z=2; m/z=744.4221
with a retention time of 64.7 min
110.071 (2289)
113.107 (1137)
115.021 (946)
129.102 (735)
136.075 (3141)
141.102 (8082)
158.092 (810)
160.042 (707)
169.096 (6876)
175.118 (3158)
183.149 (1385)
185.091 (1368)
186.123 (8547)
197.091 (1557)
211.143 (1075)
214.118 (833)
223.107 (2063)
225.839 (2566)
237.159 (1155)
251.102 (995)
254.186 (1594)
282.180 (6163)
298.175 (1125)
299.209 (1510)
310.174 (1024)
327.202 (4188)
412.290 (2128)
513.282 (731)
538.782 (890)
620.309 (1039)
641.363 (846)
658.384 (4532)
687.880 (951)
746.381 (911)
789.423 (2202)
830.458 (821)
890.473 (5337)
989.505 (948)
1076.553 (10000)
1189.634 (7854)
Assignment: IK(+57.02)LWTMPISSVR
Assignment confidence: fair, 70%
Neutral mass: 1486.830 Da
Matched peaks:
- y1-NH3, 158.092
- y1, 175.118
- PI-CO internal, 183.149
- PI internal, 211.143
- b2-NH3, 282.180
- PIS internal, 298.175
- b2, 299.209
- b3, 412.290
- y9^2+, 538.782
- y6-NH3, 641.363
- y6, 658.384
- y11^2+, 687.880
- y7, 789.423
- b6, 830.458
- y8, 890.473
- y9, 1076.553
- y10, 1189.634

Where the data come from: Biological source: Homo sapiens. Sample conditions: strain: Expi293F; material: purified recombinant PBAF complex bound to acetylated nucleosome; treatment: DSS cross-linking with ADP-BeF3. The proteins underwent trypsin digestion. Fragmentation: HCD; instrument: Q Exactive.